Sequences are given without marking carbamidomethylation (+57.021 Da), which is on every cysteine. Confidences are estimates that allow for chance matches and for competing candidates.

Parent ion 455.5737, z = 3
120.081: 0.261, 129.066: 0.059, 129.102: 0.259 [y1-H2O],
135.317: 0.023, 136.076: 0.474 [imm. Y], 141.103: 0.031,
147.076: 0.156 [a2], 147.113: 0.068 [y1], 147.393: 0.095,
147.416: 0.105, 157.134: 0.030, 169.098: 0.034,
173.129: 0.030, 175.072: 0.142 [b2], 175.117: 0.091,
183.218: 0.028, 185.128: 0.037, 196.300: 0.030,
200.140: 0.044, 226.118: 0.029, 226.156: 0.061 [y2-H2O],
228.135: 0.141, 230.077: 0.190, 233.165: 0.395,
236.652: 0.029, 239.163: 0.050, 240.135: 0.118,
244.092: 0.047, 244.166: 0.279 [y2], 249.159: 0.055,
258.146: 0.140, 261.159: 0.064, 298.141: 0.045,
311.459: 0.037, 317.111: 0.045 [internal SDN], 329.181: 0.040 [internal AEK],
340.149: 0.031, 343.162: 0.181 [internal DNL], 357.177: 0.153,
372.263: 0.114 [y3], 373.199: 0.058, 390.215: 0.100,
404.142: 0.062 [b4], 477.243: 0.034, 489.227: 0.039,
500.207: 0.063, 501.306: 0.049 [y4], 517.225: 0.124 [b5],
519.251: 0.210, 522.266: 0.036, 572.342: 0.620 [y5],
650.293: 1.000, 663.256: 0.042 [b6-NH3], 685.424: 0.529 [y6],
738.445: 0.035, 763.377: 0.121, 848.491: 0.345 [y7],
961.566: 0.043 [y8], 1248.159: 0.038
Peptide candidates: {"SSDNLYLAEKPK": "near certain"}
Molecular formula: C60H97N15O21
Precursor error: +0.7 ppm
Cleavages seen: 9 of 11
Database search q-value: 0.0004
Observed mass: 1363.699 Da
Stretches of unproven order: D3-N4

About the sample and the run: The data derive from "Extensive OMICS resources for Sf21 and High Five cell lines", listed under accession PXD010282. Species listed for the study: Spodoptera frugiperda and Trichoplusia ni. Conditions of this sample: strain: High Five; material: cells; extract: tryptic peptides, high pH reversed-phase prefractionated; method: MaxQuant Andromeda peak list, HCD FTMS. Protein digestion was performed with trypsin. Note that fragments of known charge are reported as if singly charged.